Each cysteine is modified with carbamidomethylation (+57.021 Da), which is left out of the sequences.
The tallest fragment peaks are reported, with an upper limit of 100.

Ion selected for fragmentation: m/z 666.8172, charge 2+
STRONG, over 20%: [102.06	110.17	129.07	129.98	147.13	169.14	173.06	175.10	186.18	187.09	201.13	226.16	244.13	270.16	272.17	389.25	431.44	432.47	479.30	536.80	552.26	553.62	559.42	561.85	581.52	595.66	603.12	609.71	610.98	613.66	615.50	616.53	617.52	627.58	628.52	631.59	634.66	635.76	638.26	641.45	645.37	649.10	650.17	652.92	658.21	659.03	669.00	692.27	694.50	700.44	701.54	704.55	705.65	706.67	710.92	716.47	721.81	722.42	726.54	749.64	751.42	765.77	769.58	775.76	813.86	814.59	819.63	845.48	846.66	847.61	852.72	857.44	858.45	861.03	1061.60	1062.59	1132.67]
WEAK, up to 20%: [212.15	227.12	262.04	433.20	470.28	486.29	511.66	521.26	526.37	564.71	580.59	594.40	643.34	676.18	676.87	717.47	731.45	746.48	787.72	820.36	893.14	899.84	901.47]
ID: AEASEETETLPR
Match probability: 99%
Modifications: none; Calculated mass: 1331.6205 Da; Mass error: -0.5 ppm; Backbone bonds with an ion: 8 of 11; From protein: CPSF A subunit region protein (TGME49_224280, S8GES7); Organism: Toxoplasma gondii; Neutral mass: 1331.620 Da; Order taken from the database: S4-E5, T9-P11
Assigned peaks: 173.06 -> a2, 175.10 -> y1, 201.13 -> b2, 244.13 -> a3, 272.17 -> y2 or b3, 470.28 -> b5-H2O, 486.29 -> y4, 615.50 -> y5, 631.59 -> y11²⁺, 658.21 -> parent-H2O²⁺, 716.47 -> y6, 717.47 -> y6 13C, 845.48 -> y7, 1061.60 -> y9, 1062.59 -> y9 13C, 1132.67 -> y10

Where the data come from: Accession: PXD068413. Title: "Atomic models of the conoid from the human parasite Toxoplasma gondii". This one is from Toxoplasma gondii. Protease for the digest: trypsin. Mass spectrometer: Orbitrap Eclipse. Low-resolution MS/MS; allow 0.5 m/z on fragment masses.